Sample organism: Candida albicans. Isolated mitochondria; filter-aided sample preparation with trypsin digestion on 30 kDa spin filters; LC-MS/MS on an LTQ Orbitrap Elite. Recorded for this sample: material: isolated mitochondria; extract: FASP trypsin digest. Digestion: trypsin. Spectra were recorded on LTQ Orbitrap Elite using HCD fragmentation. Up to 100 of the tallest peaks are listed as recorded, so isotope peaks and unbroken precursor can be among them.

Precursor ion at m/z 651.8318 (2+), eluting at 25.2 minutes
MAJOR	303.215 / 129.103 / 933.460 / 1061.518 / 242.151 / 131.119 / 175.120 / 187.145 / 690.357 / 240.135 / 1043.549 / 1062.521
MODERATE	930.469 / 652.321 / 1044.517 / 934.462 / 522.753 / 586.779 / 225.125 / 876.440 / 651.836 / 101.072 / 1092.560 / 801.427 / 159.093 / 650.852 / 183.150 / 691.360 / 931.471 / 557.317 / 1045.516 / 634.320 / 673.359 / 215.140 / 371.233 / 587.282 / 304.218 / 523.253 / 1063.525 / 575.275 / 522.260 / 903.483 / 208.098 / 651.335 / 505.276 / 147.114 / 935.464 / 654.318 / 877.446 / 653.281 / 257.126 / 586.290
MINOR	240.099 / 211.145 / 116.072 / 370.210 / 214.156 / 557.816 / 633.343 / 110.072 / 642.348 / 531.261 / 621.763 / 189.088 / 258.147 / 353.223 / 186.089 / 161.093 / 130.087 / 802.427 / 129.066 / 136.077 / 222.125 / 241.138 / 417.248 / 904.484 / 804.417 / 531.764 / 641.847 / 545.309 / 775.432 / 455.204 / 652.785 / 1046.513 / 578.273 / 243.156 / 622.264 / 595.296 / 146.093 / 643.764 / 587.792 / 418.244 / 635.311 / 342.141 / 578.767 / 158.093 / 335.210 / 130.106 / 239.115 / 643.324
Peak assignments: 175.120 = y1 +R, 303.215 = y2 +K, 418.244 = y3 +D, 505.276 = y4 +S, 690.357 = y6 +GQ, 876.440 = y7 +W, 933.460 = y8 +G, 1061.518 = y9 +Q, 531.261 = y9^2, 595.296 = y10^2 +Q, 242.151 = b2 +LQ, 370.210 = b3 +Q, 158.093 = y1-NH3, 522.260 = y9-H2O^2, 522.753 = y9-NH3^2, 586.290 = y10-H2O^2, 586.779 = y10-NH3^2, 225.125 = b2-NH3, 214.156 = a2, 643.324 = prec-NH3^2, 651.836 = prec^2, 186.089 = internal QG, 257.126 = internal QQ, 101.072 = immonium Q, 159.093 = immonium W, 243.156 = b2 M+1, 304.218 = y2 M+1, 523.253 = y9-NH3^2 M+1, 531.764 = y9^2 M+1, 587.282 = y10-NH3^2 M+1, 691.360 = y6 M+1, 877.446 = y7 M+1, 934.462 = y8 M+1, 935.464 = y8 M+2, 1062.521 = y9 M+1, 1063.525 = y9 M+2
Interpretation: LQQGWGQSDKR (prob. 0.99)
Chemical formula: C55H87N19O18
Error: +1.1 ppm
Backbone bonds with an ion: 9 of 10
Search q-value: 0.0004
Source protein: Ribosome-associated protein STM1 (STM1, A0A1D8PK71)
Organism: Candida albicans
Order taken from the database: G6-Q7